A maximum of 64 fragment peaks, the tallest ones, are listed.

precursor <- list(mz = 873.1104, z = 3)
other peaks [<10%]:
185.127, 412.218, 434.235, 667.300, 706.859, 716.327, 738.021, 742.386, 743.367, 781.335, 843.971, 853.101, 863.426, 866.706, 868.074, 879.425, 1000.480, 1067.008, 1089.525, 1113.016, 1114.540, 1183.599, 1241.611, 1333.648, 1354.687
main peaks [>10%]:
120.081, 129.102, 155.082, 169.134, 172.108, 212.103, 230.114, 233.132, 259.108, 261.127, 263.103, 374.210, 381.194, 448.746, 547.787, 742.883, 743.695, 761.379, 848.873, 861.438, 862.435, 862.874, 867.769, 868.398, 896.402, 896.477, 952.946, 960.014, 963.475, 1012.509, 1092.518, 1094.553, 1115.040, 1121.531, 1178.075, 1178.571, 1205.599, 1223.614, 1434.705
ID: (carb)-KPDAKPENFITQIETTPTETASR
Chance of being right: 90%
Chemical formula: C112H181N31O41
Matched intensity: 36%
Species: Homo sapiens
Measured neutral mass: 2616.309 Da
Residues the ladder does not order: P2-I10, P17-E19, T20-A21, S22-R23
Identified fragments: y4 434.235, y7 761.379, y7++ 381.194, y8 862.435, y9 963.475, y10 1092.518, y11 1205.599, y12 1333.648, y13 1434.705, y22++ 1223.614, b1 172.108, b10 1183.599, b12++ 706.859, b21++ 1178.571, y7-H2O 743.367, PDAK internal 412.218, F immonium 120.081

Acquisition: The material is from Homo sapiens. Experimental condition: material: cells; strain: 143B.TK- and its rho0 derivative (mixed); method: SILAC labelling, Q Exactive; silac mix: rho0 cells versus parental 143B.TK- cells. enzyme=trypsin. Fragmentation: HCD.